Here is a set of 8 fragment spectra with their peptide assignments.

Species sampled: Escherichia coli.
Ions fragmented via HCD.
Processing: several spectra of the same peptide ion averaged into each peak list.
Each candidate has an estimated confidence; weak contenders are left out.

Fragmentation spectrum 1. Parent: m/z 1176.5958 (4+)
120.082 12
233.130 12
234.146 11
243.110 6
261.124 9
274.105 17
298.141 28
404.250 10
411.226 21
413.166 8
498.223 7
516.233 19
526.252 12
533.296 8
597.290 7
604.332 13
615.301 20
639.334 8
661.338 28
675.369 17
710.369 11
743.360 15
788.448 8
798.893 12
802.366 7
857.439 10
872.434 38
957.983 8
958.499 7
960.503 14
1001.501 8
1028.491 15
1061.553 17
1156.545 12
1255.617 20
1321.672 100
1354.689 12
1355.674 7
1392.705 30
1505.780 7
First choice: SGELEVQGDIQVVQNFVALADLAEFDPAELLAPYTGDIAAEGISK
Posterior probability: 90%
Intensity explained: 82%; Bonds covered: 20 of 44
Peak identities:
immonium F: 120.082
int(PY-CO): 233.130
y2: 234.146
int(QN): 243.110
int(PY): 261.124
b3: 274.105
int(PAE): 298.141
y4: 404.250
int(PAEL): 411.226
int(DPAE): 413.166
b5-H2O: 498.223
b5: 516.233
y5: 533.296
b6-H2O: 597.290
y6: 604.332
b6: 615.301
y13++: 661.338
y7: 675.369
b7: 743.360
y8: 788.448
y19++: 958.499
y10: 960.503
b10: 1028.491
y11: 1061.553
b11: 1156.545
b12: 1255.617
y13: 1321.672
b13: 1354.689
b13 M+1: 1355.674
y14: 1392.705
y15: 1505.780

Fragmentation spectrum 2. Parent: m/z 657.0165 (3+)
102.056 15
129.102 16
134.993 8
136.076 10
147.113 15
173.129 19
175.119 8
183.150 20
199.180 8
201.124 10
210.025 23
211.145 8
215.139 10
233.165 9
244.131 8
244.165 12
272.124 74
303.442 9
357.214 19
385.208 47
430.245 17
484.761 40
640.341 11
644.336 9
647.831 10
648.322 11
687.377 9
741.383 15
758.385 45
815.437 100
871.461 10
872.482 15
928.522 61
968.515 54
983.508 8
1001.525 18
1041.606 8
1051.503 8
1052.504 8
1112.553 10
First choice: SKANTGVTLEPINSQNAPK
Posterior probability: 90%
Intensity explained: 37%; Bonds covered: 7 of 18
Peak identities:
immonium E: 102.056
y1-H2O: 129.102
y1: 147.113
y2: 244.165
y9++: 484.761
b7-H2O: 640.341
y6: 644.336
y12-NH3++: 647.831
y12-NH3++ M+1: 648.322
b8-H2O: 741.383
y7: 758.385
y8: 871.461
b9: 872.482
y9: 968.515
b10-H2O: 983.508
b10: 1001.525

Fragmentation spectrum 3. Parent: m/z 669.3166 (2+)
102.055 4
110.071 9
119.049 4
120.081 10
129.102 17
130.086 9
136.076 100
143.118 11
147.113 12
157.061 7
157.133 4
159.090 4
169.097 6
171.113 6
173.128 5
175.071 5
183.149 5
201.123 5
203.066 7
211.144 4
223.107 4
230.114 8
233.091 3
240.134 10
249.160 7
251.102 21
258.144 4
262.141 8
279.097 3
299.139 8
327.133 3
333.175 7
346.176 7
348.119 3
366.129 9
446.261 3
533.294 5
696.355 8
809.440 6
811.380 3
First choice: SDYYIYSLADK
Posterior probability: 99%
Intensity explained: 70%; Bonds covered: 9 of 10
Peak identities:
y1-H2O: 129.102
y1-NH3: 130.086
immonium Y: 136.076
y1: 147.113
int(SL-CO): 173.128
a2: 175.071
int(SL): 201.123
b2: 203.066
int(YS-CO): 223.107
int(YS-H2O): 233.091
int(YS): 251.102
y5-H2O++: 258.144
y2: 262.141
int(DY): 279.097
int(YY-CO): 299.139
int(YY): 327.133
y3: 333.175
b3-H2O: 348.119
b3: 366.129
y4: 446.261
y5: 533.294
y6: 696.355
y7: 809.440

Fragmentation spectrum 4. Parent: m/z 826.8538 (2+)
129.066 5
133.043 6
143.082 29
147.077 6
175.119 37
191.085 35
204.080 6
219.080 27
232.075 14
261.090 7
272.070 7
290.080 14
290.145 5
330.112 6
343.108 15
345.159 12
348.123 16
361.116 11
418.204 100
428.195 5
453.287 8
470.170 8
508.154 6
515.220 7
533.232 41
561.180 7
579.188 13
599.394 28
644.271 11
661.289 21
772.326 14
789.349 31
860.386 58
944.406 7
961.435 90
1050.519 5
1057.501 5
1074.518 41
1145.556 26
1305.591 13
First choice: SMEC[Carbamidomethyl]ALTAQQN[Deamidated]GADR
Posterior probability: 99%
Intensity explained: 87%; Bonds covered: 12 of 14
Peak identities:
int(GA): 129.066
immonium C(cam): 133.043
y1: 175.119
a2: 191.085
int(C[Carbamidomethyl]A-CO): 204.080
b2: 219.080
int(C[Carbamidomethyl]A): 232.075
int(ME): 261.090
int(EC[Carbamidomethyl]-H2O): 272.070
int(EC[Carbamidomethyl]): 290.080
y2: 290.145
b3-H2O: 330.112
int(EC[Carbamidomethyl]A-H2O): 343.108
int(C[Carbamidomethyl]AL): 345.159
b3: 348.123
int(EC[Carbamidomethyl]A): 361.116
y4: 418.204
b4: 508.154
y5-H2O: 515.220
y5: 533.232
b5-H2O: 561.180
b5: 579.188
y6: 661.289
y7-NH3: 772.326
y7: 789.349
y8: 860.386
y9-NH3: 944.406
y9: 961.435
y10-NH3: 1057.501
y10: 1074.518
y11: 1145.556
y12: 1305.591

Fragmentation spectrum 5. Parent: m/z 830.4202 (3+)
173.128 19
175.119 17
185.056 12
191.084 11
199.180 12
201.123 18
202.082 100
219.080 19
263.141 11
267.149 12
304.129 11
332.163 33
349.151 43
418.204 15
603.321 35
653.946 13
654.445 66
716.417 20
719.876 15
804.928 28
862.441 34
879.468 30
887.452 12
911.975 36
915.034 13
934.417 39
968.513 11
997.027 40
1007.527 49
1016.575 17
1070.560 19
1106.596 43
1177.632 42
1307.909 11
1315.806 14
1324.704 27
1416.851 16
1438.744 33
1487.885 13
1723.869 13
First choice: SN[Deamidated]FFGLVDGLNFAVQYLGKNER
Posterior probability: 99%
Intensity explained: 49%; Bonds covered: 15 of 21
Peak identities:
y1: 175.119
b2-H2O: 185.056
y3: 418.204
y5: 603.321
y12++: 719.876
y14++: 804.928
y15++: 862.441
y7: 879.468
y16++: 911.975
y17++: 968.513
y18++: 997.027
y8: 1007.527
y19++: 1070.560
y9: 1106.596
y10: 1177.632
y11: 1324.704
y12: 1438.744
y15: 1723.869

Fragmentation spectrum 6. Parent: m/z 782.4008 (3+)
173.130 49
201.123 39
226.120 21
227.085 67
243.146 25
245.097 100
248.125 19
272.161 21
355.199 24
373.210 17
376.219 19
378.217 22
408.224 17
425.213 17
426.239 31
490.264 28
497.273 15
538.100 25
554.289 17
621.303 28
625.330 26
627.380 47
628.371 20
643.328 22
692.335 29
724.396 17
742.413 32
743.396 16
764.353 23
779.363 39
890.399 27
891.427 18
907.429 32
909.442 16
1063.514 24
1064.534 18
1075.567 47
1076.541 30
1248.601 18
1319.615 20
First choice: SLATAAGAVAGGVAGQGVQSAMNKTQ
Posterior probability: 99%
Intensity explained: 57%; Bonds covered: 15 of 25
Peak identities:
a2: 173.130
b2: 201.123
int(NK): 243.146
y2: 248.125
b3: 272.161
b4-H2O: 355.199
b4: 373.210
y3: 376.219
b5-H2O: 426.239
y4: 490.264
b6-H2O: 497.273
b7-H2O: 554.289
y5: 621.303
b8-H2O: 625.330
b8: 643.328
y6: 692.335
b9-H2O: 724.396
b9: 742.413
y7: 779.363
y8-NH3: 890.399
y8: 907.429
y10: 1063.514
y24-NH3++: 1064.534
y12: 1248.601
y13: 1319.615

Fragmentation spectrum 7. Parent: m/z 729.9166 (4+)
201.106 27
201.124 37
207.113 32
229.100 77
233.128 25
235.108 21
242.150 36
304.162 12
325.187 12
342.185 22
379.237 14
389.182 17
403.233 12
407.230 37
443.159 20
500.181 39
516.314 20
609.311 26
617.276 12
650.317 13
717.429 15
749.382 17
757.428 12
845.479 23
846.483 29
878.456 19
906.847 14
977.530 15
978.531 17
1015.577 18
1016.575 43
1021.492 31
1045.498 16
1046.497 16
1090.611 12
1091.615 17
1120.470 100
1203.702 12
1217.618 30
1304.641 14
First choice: SLATELRLDKYPLNVLIVDDIKPYK
Posterior probability: 90%
Intensity explained: 15%; Bonds covered: 6 of 24
Peak identities:
b2: 201.124
y3: 407.230
y7: 878.456
y8: 977.530
y8 M+1: 978.531
y9: 1090.611
y10: 1203.702

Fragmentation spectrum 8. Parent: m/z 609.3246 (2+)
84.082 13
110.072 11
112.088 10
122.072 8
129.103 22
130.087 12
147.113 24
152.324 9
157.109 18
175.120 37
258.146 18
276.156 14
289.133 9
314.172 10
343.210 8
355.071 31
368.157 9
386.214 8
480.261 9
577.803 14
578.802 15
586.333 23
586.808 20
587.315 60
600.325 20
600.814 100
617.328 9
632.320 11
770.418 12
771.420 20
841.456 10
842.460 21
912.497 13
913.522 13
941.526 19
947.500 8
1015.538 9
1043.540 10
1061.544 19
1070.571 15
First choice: RNTLTPTQMR
Posterior probability: 99%
Intensity explained: 40%; Bonds covered: 5 of 9
Peak identities:
immonium R-NH3: 112.088
y1-H2O: 157.109
y1: 175.120
y2-NH3: 289.133
b5: 586.333
precursor-H2O++: 600.325
precursor-NH3++: 600.814
y5: 632.320
b8: 912.497
y8: 947.500
a9: 1015.538
b9: 1043.540
y9: 1061.544